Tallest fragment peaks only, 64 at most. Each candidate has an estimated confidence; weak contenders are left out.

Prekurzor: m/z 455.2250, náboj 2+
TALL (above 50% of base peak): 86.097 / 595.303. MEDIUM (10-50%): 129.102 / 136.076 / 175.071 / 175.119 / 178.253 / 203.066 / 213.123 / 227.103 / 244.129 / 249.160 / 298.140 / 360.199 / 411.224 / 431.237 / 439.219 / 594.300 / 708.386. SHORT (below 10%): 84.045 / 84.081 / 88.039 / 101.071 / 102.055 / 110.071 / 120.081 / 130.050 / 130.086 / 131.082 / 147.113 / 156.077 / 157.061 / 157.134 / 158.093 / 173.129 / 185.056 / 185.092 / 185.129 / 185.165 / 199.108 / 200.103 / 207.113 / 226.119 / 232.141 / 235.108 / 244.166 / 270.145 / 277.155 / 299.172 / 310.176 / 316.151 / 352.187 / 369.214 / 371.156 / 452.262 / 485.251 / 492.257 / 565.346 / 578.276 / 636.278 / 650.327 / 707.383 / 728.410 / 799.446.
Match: DSLYAQGR (prob. 99%)
Calculated mass: 908.4352 Da; Backbone bonds with an ion: 6 of 7; Source protein: Ribosomal protein eL42-like (RPL36AL, Q969Q0); Protein positions: 31-38; Taxon: Homo sapiens; Observed mass: 908.435 Da; Order not shown by the fragments: D1-S2
Interpreted peaks:
84.045 Q-NH3 immonium
86.097 L/I immonium
88.039 a1
101.071 Q immonium
136.076 Y immonium
158.093 y1-NH3
175.071 a2
175.119 y1
185.056 b2-H2O
200.103 int. AQ
203.066 b2
207.113 int. YA-CO
232.141 y2
235.108 int. YA
249.160 int. LY-CO
277.155 int. LY
298.140 b3-H2O
316.151 b3
360.199 y3
431.237 y4
594.300 y5
707.383 y6

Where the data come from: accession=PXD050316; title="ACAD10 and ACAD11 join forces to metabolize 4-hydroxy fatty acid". The sample was prepared from Homo sapiens. Sample details: material: cell lysate affinity pull-down; extract: anti-HA pull-down. Digestion enzyme: trypsin. These are HCD spectra acquired on Orbitrap Fusion Lumos.